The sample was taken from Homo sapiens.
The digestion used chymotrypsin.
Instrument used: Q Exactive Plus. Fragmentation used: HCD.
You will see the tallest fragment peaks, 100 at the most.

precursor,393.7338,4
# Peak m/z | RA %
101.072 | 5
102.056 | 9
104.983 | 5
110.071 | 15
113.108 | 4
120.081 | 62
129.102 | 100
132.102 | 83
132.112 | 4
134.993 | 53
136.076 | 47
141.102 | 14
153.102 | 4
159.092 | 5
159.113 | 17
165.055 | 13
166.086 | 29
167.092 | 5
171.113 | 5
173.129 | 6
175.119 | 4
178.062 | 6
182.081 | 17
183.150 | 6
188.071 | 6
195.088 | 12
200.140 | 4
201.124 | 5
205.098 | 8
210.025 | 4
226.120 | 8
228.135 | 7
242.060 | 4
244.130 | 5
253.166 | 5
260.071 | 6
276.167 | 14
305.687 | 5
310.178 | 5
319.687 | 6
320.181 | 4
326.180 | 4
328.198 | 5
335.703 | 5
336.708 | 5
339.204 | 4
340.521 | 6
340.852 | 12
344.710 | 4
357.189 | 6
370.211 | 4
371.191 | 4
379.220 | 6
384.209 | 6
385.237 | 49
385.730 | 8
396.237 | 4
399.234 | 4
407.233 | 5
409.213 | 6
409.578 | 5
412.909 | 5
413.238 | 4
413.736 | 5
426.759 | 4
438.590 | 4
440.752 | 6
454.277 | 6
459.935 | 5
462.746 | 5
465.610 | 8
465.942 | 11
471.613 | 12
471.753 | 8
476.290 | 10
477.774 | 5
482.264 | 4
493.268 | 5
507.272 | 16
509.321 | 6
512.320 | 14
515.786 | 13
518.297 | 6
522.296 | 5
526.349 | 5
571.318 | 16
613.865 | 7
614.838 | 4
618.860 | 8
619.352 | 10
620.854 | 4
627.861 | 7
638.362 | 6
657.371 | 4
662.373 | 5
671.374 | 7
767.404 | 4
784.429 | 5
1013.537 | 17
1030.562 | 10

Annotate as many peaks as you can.
132.102	y1
526.349	b4
328.198	b5^2
784.429	b6
471.753	b8^2
1013.537	b9
507.272	b9^2
571.318	b10^2
627.861	b11^2
671.374	b12^2
509.321	b4-NH3
638.362	b5-NH3
319.687	b5-NH3^2
767.404	b6-NH3
384.209	b6-NH3^2
462.746	b8-H2O^2
618.860	b11-H2O^2
619.352	b11-NH3^2
662.373	b12-H2O^2
371.191	internal LQE
101.072	Q immonium
102.056	E immonium

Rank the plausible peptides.
1. KRLQEETGAKISVL, 99%

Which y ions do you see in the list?
y1.